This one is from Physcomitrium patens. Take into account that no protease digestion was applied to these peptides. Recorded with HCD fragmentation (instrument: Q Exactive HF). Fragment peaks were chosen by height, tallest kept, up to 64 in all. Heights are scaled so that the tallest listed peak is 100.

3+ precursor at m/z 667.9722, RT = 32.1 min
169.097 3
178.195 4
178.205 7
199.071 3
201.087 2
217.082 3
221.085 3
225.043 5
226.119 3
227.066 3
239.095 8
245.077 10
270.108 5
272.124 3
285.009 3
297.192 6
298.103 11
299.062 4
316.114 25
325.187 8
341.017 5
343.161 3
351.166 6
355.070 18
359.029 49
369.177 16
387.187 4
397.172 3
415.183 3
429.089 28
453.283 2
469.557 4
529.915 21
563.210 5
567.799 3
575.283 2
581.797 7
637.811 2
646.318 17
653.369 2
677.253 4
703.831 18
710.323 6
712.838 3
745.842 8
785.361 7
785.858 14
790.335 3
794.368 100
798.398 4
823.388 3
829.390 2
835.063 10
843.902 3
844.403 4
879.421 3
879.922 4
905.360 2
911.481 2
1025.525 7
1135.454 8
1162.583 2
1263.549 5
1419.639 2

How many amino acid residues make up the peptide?
A total of 18 residues.

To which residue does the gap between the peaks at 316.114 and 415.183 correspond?
Between the peaks lies a gap of 99.069, matching valine (V), for which the residue mass is 99.068.

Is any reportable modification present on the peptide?
The answer is no.

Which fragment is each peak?
169.097 PA internal, 217.082 a(2), 226.119 PAG internal, 227.066 b(2)-H2O, 245.077 b(2), 298.103 b(3)-H2O, 316.114 b(3), 325.187 VPAG internal, 343.161 DIN internal, 387.187 a(4), 397.172 b(4)-H2O, 415.183 b(4), 453.283 PAGVK internal, 563.210 y(4), 677.253 y(5), 710.323 y(12)++, 745.842 y(13)++, 785.361 y(14)-H2O++, 785.858 y(14)-NH3++, 790.335 y(6), 794.368 y(14)++, 843.902 y(15)++, 844.403 b(16)-H2O++, 879.421 y(16)++, 879.922 y(16)++ iso1, 905.360 y(7), 1135.454 y(9), 1263.549 y(10), 1419.639 y(12)

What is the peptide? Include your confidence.
EDAVPAGVKTEDINHEDY, probability 99%

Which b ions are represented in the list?
b2, b3 and b4.

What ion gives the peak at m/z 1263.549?
m/z 1263.549 is assigned as y(10), that is, the last 10 residues (KTEDINHEDY), charge 1+.

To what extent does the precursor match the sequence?
Compared with the calculated m/z (667.9727), the error amounts to -0.8 ppm.